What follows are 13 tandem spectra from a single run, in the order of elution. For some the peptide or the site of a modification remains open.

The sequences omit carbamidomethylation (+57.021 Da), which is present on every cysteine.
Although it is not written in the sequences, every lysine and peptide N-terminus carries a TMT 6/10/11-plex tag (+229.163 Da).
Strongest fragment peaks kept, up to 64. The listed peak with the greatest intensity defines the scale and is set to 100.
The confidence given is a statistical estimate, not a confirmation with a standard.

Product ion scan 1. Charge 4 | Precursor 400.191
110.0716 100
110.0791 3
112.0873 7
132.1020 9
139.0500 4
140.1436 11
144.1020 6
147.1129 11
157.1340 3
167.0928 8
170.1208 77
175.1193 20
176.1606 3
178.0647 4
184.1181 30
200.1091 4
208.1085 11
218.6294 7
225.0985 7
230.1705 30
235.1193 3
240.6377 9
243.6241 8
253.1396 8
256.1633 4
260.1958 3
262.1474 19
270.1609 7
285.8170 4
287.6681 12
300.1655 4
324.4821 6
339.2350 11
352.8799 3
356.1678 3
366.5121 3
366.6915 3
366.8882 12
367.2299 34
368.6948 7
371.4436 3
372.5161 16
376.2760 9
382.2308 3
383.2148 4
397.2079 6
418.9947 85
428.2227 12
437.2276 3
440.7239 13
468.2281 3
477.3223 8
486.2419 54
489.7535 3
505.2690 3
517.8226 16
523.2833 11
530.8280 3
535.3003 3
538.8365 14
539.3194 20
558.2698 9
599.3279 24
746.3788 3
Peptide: HS[Phospho]SPSGHLSHSR, low; else HSS[Phospho]PSGHLSHSR, very low
The doubt is over which residue is modified.
Annotation (top candidate):
- y1 +R, 175.1193
- y2 +S, 262.1474
- y3^2 +H, 200.1091
- y4 +S, 486.2419
- y4^2, 243.6241
- y5 +L, 599.3279
- y5^2, 300.1655
- y6^2 +H, 368.6948
- y7^2 +G, 397.2079
- y8^2 +S, 440.7239
- b1 +H, 367.2299
- b1^2, 184.1181
- y4-H2O, 468.2281
- b2-H3PO4^2, 218.6294
- b3-H3PO4, 523.2833
- a1, 339.2350
- internal SH, 225.0985
- imm H, 110.0716
- imm R-NH3, 112.0873
- whole tag, 230.1705

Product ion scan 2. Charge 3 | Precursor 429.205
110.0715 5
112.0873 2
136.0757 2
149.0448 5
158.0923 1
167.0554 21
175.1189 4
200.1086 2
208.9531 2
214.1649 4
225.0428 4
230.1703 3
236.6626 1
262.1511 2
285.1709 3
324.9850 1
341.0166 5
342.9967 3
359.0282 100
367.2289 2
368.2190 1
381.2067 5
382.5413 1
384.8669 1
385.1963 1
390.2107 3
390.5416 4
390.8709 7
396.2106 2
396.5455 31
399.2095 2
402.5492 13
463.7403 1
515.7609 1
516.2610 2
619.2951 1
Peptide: RGGS[Phospho]GYHSR, low
Annotation:
- y1 +R, 175.1189
- y2 +S, 262.1511
- y3 +H, 399.2095
- y3^2, 200.1086
- y5 +GY, 619.2951
- y1-NH3, 158.0923
- b4-H3PO4^2, 285.1709
- b7-H3PO4^2, 463.7403
- parent-H3PO4^3, 396.5455
- imm H, 110.0715
- imm R-NH3, 112.0873
- imm Y, 136.0757
- whole tag, 230.1703

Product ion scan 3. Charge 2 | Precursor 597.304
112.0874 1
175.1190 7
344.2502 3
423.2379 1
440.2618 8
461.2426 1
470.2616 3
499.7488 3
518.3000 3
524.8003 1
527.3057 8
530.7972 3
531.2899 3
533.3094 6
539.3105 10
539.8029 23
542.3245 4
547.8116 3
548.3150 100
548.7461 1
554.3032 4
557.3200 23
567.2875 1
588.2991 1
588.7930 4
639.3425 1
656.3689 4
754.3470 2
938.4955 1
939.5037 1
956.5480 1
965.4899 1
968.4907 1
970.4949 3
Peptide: RSS[Phospho]NPPAR, low; else RS[Phospho]SNPPAR, very low
The doubt is over which residue is modified.
Annotation (top candidate):
- y1 +R, 175.1190
- y4 +PPA, 440.2618
- y5 +N, 554.3032
- b4, 754.3470
- y4-NH3, 423.2379
- b3-H3PO4, 542.3245
- b4-H3PO4, 656.3689
- parent-H3PO4^2, 548.3150
- parent-H2O^2, 588.2991
- parent-NH3^2, 588.7930
- imm R-NH3, 112.0874

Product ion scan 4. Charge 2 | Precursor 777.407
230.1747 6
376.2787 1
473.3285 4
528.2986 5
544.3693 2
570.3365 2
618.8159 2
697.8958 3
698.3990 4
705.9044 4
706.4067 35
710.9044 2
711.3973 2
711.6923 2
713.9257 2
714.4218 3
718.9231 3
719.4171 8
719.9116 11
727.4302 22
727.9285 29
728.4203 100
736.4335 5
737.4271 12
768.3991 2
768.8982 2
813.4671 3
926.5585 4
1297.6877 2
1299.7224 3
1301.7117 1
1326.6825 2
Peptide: S[Phospho]TSRPENPK, low; else STS[Phospho]RPENPK, very low; else ST[Phospho]SRPENPK, very low
The doubt is over which residue is modified.
Annotation (top candidate):
- y1 +K, 376.2787
- y2 +P, 473.3285
- y5 +PEN, 813.4671
- y3-NH3, 570.3365
- y4-H2O, 698.3990
- parent-H3PO4^2, 728.4203
- parent-H2O^2, 768.3991
- parent-NH3^2, 768.8982

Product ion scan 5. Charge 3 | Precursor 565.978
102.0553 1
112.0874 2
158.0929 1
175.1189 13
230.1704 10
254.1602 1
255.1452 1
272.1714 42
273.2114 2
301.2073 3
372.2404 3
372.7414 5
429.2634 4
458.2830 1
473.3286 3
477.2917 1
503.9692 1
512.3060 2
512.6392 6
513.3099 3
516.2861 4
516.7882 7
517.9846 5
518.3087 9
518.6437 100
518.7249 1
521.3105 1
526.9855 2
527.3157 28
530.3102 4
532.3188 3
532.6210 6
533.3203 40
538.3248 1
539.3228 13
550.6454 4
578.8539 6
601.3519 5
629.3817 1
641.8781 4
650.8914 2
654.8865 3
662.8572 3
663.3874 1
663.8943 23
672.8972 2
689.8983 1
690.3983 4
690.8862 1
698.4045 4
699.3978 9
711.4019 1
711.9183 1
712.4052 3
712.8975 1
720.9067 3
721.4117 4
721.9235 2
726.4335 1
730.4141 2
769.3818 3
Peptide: AQTAPTKTS[Phospho]PR, high
Annotation:
- y1 +R, 175.1189
- y2 +P, 272.1714
- b1 +A, 301.2073
- b2 +Q, 429.2634
- b3 +T, 530.3102
- b4 +A, 601.3519
- b5 +P, 698.4045
- b7^2 +TK, 578.8539
- b8^2 +T, 629.3817
- y1-NH3, 158.0929
- y2-H2O, 254.1602
- y2-NH3, 255.1452
- b3-H2O, 512.3060
- b9-H3PO4^2, 663.8943
- a1, 273.2114
- parent-H3PO4^3, 533.3203
- imm R-NH3, 112.0874
- whole tag, 230.1704

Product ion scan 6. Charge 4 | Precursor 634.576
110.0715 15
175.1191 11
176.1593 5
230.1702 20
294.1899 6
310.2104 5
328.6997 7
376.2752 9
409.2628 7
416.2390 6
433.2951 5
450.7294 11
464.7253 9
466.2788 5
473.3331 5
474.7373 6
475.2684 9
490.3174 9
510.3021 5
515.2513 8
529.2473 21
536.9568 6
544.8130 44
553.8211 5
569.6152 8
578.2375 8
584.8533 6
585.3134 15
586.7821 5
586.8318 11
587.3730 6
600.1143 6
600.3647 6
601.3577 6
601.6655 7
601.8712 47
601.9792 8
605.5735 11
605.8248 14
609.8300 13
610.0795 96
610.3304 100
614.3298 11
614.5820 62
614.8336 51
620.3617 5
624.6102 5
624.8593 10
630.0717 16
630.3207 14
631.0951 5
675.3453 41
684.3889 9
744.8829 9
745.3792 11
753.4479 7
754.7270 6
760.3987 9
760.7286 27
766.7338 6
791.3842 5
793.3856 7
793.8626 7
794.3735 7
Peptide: TKEMAS[Phospho]PSSESNESKR, fairly high
Annotation:
- y1 +R, 175.1191
- y3^2 +SK, 310.2104
- y6^2 +SNE, 475.2684
- y10^2, 675.3453
- y12^2 +AS[Phospho], 794.3735
- b3^2 +TKE, 409.2628
- b5^2 +MA, 510.3021
- y12-H3PO4^2, 745.3792
- b6-H3PO4^2, 544.8130
- b10-H3PO4^2, 744.8829
- parent-H3PO4^4, 610.0795
- parent-H2O^4, 630.0717
- parent-NH3^4, 630.3207
- whole tag, 230.1702
- parent-H3PO4^4 13C, 610.3304

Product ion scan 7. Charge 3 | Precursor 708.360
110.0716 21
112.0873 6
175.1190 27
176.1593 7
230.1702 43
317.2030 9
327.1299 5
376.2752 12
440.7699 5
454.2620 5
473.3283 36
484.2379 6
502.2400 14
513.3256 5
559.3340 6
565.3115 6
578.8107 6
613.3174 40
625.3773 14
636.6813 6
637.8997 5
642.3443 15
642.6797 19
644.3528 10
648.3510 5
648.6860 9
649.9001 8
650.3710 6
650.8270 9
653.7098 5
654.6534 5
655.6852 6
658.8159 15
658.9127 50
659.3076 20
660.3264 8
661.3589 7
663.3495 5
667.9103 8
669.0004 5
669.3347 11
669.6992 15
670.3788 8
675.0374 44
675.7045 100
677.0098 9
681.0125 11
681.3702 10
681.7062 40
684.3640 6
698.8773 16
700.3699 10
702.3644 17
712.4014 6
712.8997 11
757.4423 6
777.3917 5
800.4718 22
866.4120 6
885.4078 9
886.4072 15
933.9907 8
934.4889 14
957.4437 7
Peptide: SHFTPNSRS[Phospho]PTEPK, high
Annotation:
- y1 +K, 376.2752
- y2 +P, 473.3283
- y5 +PTE, 800.4718
- y6^2 +S[Phospho], 484.2379
- b1 +S, 317.2030
- b2 +H, 454.2620
- b8^2, 578.8107
- b4-H2O, 684.3640
- b9-H3PO4^2, 613.3174
- parent-H3PO4^3, 675.7045
- imm H, 110.0716
- imm R-NH3, 112.0873
- whole tag, 230.1702

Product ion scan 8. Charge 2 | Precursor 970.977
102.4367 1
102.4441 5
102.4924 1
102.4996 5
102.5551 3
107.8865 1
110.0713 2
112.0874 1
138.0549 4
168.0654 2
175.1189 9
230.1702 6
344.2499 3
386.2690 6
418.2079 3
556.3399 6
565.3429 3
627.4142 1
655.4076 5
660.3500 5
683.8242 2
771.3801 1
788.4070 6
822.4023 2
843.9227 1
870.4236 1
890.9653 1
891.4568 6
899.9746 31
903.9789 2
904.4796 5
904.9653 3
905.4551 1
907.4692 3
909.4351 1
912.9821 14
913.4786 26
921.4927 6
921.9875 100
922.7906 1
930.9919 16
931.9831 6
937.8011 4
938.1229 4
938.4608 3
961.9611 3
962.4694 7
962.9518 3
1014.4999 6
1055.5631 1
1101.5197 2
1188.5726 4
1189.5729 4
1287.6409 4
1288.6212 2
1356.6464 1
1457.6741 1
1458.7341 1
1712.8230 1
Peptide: RTS[Phospho]VSSPEQPQPYR, fairly high; else RT[Phospho]SVSSPEQPQPYR, very low
The doubt is over which residue is modified.
Annotation (top candidate):
- y1 +R, 175.1189
- y5, 660.3500
- y6 +Q, 788.4070
- y8 +PE, 1014.4999
- y9 +S, 1101.5197
- y10 +S, 1188.5726
- y11 +V, 1287.6409
- b1 +R, 386.2690
- y3-NH3, 418.2079
- y6-NH3, 771.3801
- y12-H3PO4, 1356.6464
- y13-H3PO4, 1457.6741
- b3-H3PO4, 556.3399
- b4-H3PO4, 655.4076
- b5-H2O, 822.4023
- b6-H2O, 909.4351
- b8-H3PO4, 1055.5631
- parent-H3PO4^2, 921.9875
- parent-H2O^2, 961.9611
- parent-NH3^2, 962.4694
- imm R-NH3, 112.0874
- whole tag, 230.1702
- y10 13C, 1189.5729

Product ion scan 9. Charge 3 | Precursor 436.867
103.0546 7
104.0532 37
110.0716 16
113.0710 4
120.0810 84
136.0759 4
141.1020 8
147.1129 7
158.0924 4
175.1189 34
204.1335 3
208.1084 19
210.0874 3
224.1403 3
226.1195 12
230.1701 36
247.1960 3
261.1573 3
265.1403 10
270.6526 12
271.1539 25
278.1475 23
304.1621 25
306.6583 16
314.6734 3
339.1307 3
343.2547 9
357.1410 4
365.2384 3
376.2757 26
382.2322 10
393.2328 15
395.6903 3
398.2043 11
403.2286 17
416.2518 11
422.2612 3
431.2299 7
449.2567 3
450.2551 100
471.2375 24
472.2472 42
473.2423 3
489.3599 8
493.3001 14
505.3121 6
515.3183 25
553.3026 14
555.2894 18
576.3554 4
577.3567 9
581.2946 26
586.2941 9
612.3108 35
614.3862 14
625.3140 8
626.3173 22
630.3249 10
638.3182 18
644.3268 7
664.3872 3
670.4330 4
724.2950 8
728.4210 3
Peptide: YGMGTS[Phospho]VER, fairly high
Annotation:
- y1 +R, 175.1189
- y2 +E, 304.1621
- y3 +V, 403.2286
- b1 +Y, 393.2328
- b2 +G, 450.2551
- b3 +M, 581.2946
- b4 +G, 638.3182
- y1-NH3, 158.0924
- y4-H3PO4, 472.2472
- y6-H3PO4, 630.3249
- a1, 365.2384
- a2, 422.2612
- a3, 553.3026
- imm M, 104.0532
- imm Y, 136.0759
- whole tag, 230.1701

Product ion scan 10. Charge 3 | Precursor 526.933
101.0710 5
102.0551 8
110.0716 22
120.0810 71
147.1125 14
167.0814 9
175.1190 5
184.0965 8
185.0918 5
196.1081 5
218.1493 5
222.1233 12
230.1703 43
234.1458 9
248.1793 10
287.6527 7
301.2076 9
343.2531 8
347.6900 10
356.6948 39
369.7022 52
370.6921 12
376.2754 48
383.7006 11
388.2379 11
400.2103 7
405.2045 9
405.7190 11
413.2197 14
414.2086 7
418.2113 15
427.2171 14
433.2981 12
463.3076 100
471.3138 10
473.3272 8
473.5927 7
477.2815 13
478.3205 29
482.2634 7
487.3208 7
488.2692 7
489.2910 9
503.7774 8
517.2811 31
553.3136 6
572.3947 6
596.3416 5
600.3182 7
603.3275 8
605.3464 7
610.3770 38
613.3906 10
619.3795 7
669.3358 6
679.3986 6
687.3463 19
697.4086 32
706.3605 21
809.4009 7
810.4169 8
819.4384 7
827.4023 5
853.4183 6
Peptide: ASETS[Phospho]PSFSK, medium; else ASET[Phospho]SPSFSK, very low
The doubt is over which residue is modified.
Annotation (top candidate):
- y1 +K, 376.2754
- y2 +S, 463.3076
- y3 +F, 610.3770
- y4 +S, 697.4086
- b1 +A, 301.2076
- b2 +S, 388.2379
- b3 +E, 517.2811
- y4-H2O, 679.3986
- b4-H2O, 600.3182
- b5-H3PO4, 687.3463
- a3, 489.2910
- imm E, 102.0551
- imm F, 120.0810
- whole tag, 230.1703

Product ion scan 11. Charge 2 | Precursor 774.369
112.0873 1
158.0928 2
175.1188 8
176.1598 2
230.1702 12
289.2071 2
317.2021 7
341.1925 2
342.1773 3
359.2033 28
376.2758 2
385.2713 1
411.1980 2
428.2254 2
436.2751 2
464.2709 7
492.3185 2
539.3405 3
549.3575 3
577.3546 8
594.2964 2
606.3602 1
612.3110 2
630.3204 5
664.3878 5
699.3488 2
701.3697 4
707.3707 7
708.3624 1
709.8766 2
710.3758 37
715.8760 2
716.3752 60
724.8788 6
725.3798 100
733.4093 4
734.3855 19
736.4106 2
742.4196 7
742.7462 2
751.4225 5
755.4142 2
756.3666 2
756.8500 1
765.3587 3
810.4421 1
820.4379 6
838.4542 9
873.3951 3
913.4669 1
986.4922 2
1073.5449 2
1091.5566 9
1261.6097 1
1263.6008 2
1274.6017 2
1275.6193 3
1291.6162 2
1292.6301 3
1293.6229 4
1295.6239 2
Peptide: SFISSSPSS[Phospho]PSR, fairly high; else SFISSS[Phospho]PSSPSR, very low
The doubt is over which residue is modified.
Annotation (top candidate):
- y1 +R, 175.1188
- y3 +PS, 359.2033
- b1 +S, 317.2021
- b2 +F, 464.2709
- b3 +I, 577.3546
- b4 +S, 664.3878
- b5 +S, 751.4225
- b6 +S, 838.4542
- y1-NH3, 158.0928
- y3-H2O, 341.1925
- y3-NH3, 342.1773
- y4-H3PO4, 428.2254
- y6-H3PO4, 612.3110
- y7-H3PO4, 699.3488
- y10-H3PO4, 986.4922
- b5-H2O, 733.4093
- b6-H2O, 820.4379
- b9-H3PO4, 1091.5566
- a1, 289.2071
- a2, 436.2751
- a3, 549.3575
- parent-H3PO4^2, 725.3798
- parent-H2O^2, 765.3587
- imm R-NH3, 112.0873
- whole tag, 230.1702

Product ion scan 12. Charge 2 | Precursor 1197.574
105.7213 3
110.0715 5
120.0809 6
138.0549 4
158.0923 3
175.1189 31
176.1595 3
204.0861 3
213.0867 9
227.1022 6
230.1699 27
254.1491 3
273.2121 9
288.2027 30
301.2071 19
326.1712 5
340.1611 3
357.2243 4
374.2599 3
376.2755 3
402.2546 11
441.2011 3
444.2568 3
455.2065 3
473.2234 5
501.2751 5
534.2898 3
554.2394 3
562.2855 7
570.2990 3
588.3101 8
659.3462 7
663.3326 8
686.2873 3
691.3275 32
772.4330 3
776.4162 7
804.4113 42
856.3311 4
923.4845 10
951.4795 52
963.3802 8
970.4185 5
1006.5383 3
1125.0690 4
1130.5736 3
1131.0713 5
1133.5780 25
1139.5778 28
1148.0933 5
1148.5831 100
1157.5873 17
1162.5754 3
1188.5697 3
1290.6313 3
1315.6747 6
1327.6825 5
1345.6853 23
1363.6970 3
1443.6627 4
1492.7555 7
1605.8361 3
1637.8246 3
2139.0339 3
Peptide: ATCELFPNQSFLASGSS[Phospho]IR, fairly high
Annotation:
- y1 +R, 175.1189
- y2 +I, 288.2027
- y6, 686.2873
- y13, 1443.6627
- b1 +A, 301.2071
- b2 +T, 402.2546
- b3 +C, 562.2855
- b4 +E, 691.3275
- b5 +L, 804.4113
- b6 +F, 951.4795
- b8 +PN, 1162.5754
- b9 +Q, 1290.6313
- b12 +SFL, 1637.8246
- y1-NH3, 158.0923
- y3-H3PO4, 357.2243
- y4-H3PO4, 444.2568
- y5-H3PO4, 501.2751
- y6-H3PO4, 588.3101
- y7-H3PO4, 659.3462
- y8-H3PO4, 772.4330
- y10-H3PO4, 1006.5383
- y13-H3PO4, 1345.6853
- y14-H3PO4, 1492.7555
- y15-H3PO4, 1605.8361
- a1, 273.2121
- a2, 374.2599
- a3, 534.2898
- a4, 663.3326
- a5, 776.4162
- a6, 923.4845
- parent-H3PO4^2, 1148.5831
- parent-H2O^2, 1188.5697
- internal PNQ, 340.1611
- imm F, 120.0809
- whole tag, 230.1699

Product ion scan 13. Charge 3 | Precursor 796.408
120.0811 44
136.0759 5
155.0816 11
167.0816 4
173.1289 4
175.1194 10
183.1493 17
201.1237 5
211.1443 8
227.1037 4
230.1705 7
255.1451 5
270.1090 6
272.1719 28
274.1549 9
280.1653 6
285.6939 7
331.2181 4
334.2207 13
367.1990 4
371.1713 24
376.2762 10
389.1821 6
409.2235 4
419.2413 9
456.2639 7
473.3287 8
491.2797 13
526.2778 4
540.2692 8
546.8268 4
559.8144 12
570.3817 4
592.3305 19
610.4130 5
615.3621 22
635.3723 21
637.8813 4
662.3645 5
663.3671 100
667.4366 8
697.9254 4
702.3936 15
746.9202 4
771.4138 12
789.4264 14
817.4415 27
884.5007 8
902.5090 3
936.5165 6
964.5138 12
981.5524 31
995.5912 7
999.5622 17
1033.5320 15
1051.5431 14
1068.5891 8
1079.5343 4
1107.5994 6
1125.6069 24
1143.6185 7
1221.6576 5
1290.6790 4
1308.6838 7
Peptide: TFGGAPGFSLGSPLS[Phospho]SPVFPR, medium; else TFGGAPGFSLGSPLSS[Phospho]PVFPR, very low; else TFGGAPGFSLGS[Phospho]PLSSPVFPR, very low
The doubt is over which residue is modified.
Annotation (top candidate):
- y1 +R, 175.1194
- y2 +P, 272.1719
- y3 +F, 419.2413
- y5 +PV, 615.3621
- y6 +S, 702.3936
- y9 +PLS[Phospho], 1079.5343
- y9^2, 540.2692
- b1 +T, 331.2181
- b4 +FGG, 592.3305
- b5 +A, 663.3671
- b7 +PG, 817.4415
- b8 +F, 964.5138
- b9 +S, 1051.5431
- b11 +LG, 1221.6576
- b12 +S, 1308.6838
- y2-NH3, 255.1451
- y7-H3PO4, 771.4138
- y8-H3PO4, 884.5007
- y9-H3PO4, 981.5524
- y9-H3PO4^2, 491.2797
- y10-H3PO4, 1068.5891
- y11-H3PO4, 1125.6069
- b9-H2O, 1033.5320
- b12-H2O, 1290.6790
- a5, 635.3723
- a8, 936.5165
- internal PG, 155.0816
- internal SL-CO, 173.1289
- internal PL-CO, 183.1493
- internal SL, 201.1237
- internal PL, 211.1443
- internal PGFS, 389.1821
- imm F, 120.0811
- whole tag, 230.1705

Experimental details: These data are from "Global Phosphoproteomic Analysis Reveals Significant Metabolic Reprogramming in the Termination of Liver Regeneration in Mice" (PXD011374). Sample organism: Mus musculus. The study maps protein phosphorylation in mouse liver at day 5 after partial hepatectomy, the termination phase of liver regeneration. It compares this with control liver. Samples were TMT-labelled and pooled, fractionated by high-pH reverse-phase chromatography, and phosphopeptides were enriched before LC-MS/MS. The sample: material: liver; extract: phosphopeptides (IMAC enrichment). Enzyme: trypsin. Note that the data were acquired on Q Exactive Plus with HCD fragmentation.